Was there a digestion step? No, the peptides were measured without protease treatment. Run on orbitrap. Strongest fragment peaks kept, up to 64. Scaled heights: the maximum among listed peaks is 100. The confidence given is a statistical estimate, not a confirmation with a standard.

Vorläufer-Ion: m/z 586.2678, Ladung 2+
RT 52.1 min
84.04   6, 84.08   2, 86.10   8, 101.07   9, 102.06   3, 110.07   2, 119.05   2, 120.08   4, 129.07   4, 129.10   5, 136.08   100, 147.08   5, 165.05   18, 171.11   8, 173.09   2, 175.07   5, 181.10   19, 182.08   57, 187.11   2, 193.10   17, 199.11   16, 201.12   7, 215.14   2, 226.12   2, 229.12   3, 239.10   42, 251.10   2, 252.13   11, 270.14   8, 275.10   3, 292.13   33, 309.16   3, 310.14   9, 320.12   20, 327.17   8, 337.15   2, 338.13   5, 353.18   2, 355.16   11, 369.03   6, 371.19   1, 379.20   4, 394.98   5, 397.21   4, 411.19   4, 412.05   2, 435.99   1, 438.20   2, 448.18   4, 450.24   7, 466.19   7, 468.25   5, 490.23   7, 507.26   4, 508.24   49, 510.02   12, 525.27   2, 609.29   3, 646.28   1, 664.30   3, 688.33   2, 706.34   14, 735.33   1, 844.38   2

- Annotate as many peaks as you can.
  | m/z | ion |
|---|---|
| 136.08 | imm. Y |
| 182.08 | y1 |
| 508.24 | y5 |
| 239.10 | y2 |
| 292.13 | y3-H2O |
| 320.12 | b3-H2O |
| 181.10 | int(PT-H2O) |
| 199.11 | int(PT) |
| 706.34 | y7 |
| 252.13 | int(PTA-H2O) |
| 310.14 | y3 |
| 101.07 | imm. Q |
| 270.14 | int(PTA) |
| 171.11 | int(PT-CO) |
| 327.17 | int(QPT) |
| 490.23 | y5-H2O |
| 466.19 | b4 |
| 84.04 | imm. Q-NH3 |
| 147.08 | a2 |
| 175.07 | b2 |
| 468.25 | int(PTPTA) |
| 338.13 | b3 |
| 129.07 | int(AG) |
| 397.21 | int(PTPT) |
| 411.19 | y4 |
| 448.18 | b4-H2O |
| 609.29 | y6 |
| 309.16 | int(QPT-H2O) |
| 664.30 | b6 |
| 525.27 | int(PTPTAG) |
| 251.10 | int(SY) |
| 688.33 | y7-H2O |
| 226.12 | int(QP) |
| 173.09 | int(TA) |
| 438.20 | a4 |
| 844.38 | b8-H2O |
| 646.28 | b6-H2O |
| 371.19 | int(TPTA) |

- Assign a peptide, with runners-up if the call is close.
  SSYQPTPTAGY, 0.99

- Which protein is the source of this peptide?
  Hepatocyte growth factor-regulated tyrosine kinase substrate (HGS, O14964), residues 661 to 671.

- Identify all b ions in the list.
  b2, b3, b4 and b6.

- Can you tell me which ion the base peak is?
  Peak at m/z 136.08, assigned imm. Y: the immonium ion of tyrosine.